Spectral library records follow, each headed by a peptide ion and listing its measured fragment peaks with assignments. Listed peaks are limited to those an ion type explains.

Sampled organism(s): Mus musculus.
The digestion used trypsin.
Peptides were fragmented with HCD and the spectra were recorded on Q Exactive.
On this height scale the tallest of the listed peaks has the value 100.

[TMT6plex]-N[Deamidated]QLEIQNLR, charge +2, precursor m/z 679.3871
<peaks>
[101.071,4] <imm(Q)>
[102.055,3] <imm(E)>
[112.087,2] <imm(R-NH3)>
[158.092,6] <y1-NH3>
[175.119,24] <y1>
[200.139,4] <int NL-CO>
[225.123,3] <int LE-H2O>
[228.134,3] <int NL>
[230.170,35] <intact tag>
[242.150,5] <int QL>
[243.109,4] <int QN>
[243.134,2] <int LE>
[271.177,3] <y2-NH3>
[288.203,5] <y2>
[345.197,100] <b1>
[353.182,2] <int QLE-H2O>
[356.193,4] <int IQN>
[371.192,3] <int QLE>
[385.220,5] <y3-NH3>
[402.246,2] <y3>
[473.256,13] <b2>
[513.278,2] <y4-NH3>
[530.306,3] <y4>
[558.345,2] <a3>
[586.340,7] <b3>
[643.388,12] <y5>
[687.388,3] <a4>
[715.382,23] <b4>
[772.435,2] <y6>
[828.467,7] <b5>
[885.519,4] <y7>
[956.525,4] <b6>
[995.565,9] <y8-H2O>
[996.555,13] <y8-NH3>
[1013.574,31] <y8>
[1070.568,3] <b7>
</peaks>
Conf.: 0.99

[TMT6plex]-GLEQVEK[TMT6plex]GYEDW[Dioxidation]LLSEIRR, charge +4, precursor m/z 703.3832
<peaks>
[102.055,8] <imm(E)>
[112.087,17] <imm(R-NH3)>
[136.076,18] <imm(Y)>
[158.092,9] <y1-NH3>
[175.119,100] <y1>
[222.656,21] <y3²⁺>
[230.170,74] <intact tag>
[287.191,17] <b1>
[330.693,8] <y5²⁺>
[372.280,12] <a2>
[387.234,7] <y6²⁺>
[400.275,21] <b2>
[427.277,12] <y3-NH3>
[444.304,10] <y3>
[486.266,8] <int SEIR>
[501.323,8] <a3>
[529.318,41] <b3>
[544.297,34] <y8-NH3²⁺>
[552.811,32] <y8²⁺>
[556.319,8] <y4-NH3>
[610.325,10] <y9²⁺>
[621.876,24] <b7²⁺>
[629.383,9] <a4>
[643.351,29] <y5-NH3>
[650.387,16] <b8²⁺>
[657.377,52] <b4>
[660.379,15] <y5>
[728.447,7] <a5>
[731.918,14] <b9²⁺>
[756.443,31] <b5>
[773.463,7] <y6>
[796.439,13] <b10²⁺>
[853.954,43] <b11²⁺>
[885.481,32] <b6>
[962.986,25] <b12²⁺>
[963.489,33] <b12²⁺ isotope>
</peaks>
Conf.: 0.90

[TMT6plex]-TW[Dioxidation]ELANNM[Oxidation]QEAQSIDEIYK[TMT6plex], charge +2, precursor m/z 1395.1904
<peaks>
[230.170,100] <intact tag>
[245.078,4] <int DE>
[303.223,5] <a1>
[331.218,5] <b1>
[376.275,66] <y1>
[521.294,6] <a2>
[539.338,60] <y2>
[549.287,27] <b2>
[650.334,42] <a3>
[652.422,8] <y3>
[678.330,65] <b3>
[763.416,17] <a4>
[781.465,41] <y4>
[791.416,38] <b4>
[862.449,27] <b5>
[896.490,19] <y5>
[976.490,20] <b6>
[1090.531,9] <b7>
[1096.610,9] <y7>
</peaks>
Conf.: 0.90